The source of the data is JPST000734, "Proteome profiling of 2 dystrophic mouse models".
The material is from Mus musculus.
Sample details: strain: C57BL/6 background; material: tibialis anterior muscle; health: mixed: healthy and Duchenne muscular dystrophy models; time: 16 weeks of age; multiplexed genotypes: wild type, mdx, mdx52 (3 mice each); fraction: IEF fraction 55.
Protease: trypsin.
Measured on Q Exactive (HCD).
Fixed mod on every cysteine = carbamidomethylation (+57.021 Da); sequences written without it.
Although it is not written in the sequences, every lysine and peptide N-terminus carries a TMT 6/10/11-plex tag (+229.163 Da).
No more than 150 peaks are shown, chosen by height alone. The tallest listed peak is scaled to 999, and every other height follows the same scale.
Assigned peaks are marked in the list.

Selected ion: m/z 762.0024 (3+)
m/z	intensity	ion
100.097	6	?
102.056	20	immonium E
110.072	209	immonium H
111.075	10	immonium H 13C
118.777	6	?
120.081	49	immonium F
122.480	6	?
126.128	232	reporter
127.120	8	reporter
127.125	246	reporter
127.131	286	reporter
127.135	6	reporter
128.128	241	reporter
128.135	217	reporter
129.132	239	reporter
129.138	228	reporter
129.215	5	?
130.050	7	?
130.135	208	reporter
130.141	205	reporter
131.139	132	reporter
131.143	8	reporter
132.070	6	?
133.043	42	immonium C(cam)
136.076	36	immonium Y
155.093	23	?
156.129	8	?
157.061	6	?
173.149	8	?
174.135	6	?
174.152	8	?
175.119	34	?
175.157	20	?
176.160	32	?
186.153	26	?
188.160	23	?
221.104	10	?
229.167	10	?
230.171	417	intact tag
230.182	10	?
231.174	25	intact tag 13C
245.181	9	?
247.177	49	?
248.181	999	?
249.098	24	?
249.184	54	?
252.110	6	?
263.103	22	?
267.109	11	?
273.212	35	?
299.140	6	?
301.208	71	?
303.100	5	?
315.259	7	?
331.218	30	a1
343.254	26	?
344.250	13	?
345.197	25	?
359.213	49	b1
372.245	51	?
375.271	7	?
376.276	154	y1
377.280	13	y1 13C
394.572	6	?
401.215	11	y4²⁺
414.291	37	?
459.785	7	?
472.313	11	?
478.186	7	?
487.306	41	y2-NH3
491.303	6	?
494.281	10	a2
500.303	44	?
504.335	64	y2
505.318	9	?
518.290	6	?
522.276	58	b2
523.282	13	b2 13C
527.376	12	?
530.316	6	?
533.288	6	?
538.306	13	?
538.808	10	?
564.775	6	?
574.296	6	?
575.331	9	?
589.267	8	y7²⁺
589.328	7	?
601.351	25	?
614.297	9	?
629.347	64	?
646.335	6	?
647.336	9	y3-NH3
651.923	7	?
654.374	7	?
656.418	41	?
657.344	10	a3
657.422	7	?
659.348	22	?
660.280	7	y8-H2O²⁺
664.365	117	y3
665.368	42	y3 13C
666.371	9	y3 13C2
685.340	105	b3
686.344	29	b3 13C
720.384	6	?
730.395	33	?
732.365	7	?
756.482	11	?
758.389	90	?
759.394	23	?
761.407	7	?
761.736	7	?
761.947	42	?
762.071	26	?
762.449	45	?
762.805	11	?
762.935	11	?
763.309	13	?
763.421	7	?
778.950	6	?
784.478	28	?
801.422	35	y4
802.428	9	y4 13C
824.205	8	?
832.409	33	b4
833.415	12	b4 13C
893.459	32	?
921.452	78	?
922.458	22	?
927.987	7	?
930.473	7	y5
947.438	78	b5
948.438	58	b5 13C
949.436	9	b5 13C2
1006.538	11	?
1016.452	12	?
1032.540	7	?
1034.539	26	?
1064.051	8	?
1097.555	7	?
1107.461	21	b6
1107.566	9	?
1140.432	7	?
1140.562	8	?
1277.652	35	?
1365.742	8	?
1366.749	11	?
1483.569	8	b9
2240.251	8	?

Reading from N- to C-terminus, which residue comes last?
Lysine, symbol K.

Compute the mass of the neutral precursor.
Taking the proton mass 1.00728 off the m/z and then multiplying by 3 gives 2282.985 Da.

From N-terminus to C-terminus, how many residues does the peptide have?
Length: 13 residues.

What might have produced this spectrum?
Q(deam)YYFDCSCEHCQK
Estimated confidence: 99%

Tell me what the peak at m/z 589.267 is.
m/z 589.267 is assigned as y7²⁺, that is, the last 7 residues (SCEHCQK), charge 2+.

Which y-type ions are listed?
y1, y2, y3, y4, y5 and y7.